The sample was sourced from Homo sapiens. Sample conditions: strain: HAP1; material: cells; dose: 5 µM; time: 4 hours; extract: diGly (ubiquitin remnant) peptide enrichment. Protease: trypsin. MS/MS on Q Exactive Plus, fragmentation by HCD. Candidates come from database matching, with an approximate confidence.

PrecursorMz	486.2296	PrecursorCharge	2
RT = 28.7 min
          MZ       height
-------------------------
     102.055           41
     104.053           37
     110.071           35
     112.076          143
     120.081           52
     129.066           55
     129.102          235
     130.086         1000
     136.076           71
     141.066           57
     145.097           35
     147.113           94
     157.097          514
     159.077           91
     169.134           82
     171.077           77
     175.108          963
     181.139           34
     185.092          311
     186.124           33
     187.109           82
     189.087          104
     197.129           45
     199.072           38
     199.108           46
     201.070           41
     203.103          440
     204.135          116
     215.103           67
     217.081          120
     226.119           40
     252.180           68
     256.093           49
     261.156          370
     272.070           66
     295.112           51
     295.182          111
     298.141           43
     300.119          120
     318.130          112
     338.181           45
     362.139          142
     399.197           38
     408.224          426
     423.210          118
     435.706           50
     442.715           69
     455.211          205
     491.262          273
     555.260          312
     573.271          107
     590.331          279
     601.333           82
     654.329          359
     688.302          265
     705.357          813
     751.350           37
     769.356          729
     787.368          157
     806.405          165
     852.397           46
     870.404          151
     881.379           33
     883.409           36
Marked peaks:
147.113  y1
204.135  y2
261.156  y3
408.224  y4
555.260  y5
654.329  y6
769.356  y7
870.404  y8
435.706  y8++
203.103  b2
318.130  b3
129.102  y1-H2O
130.086  y1-NH3
186.124  y2-H2O
187.109  y2-NH3
491.262  y5-CH4SO
590.331  y6-CH4SO
705.357  y7-CH4SO
751.350  y7-H2O
806.405  y8-CH4SO
852.397  y8-H2O
185.092  b2-H2O
300.119  b3-H2O
175.108  a2
189.087  internal TD-CO
199.072  internal TD-H2O
215.103  internal DV
217.081  internal TD
295.112  internal M(ox)F
362.139  internal DVM(ox)
104.053  immonium M
120.081  immonium F
Peptide call: TTDVM(ox)FGGK (prob. 99%)
Chemical formula: C41H66N10O15S
Calculated mass: 970.4430 Da
Precursor mass error: +1.7 ppm
Share of listed intensity explained: 74%
Taxon: Homo sapiens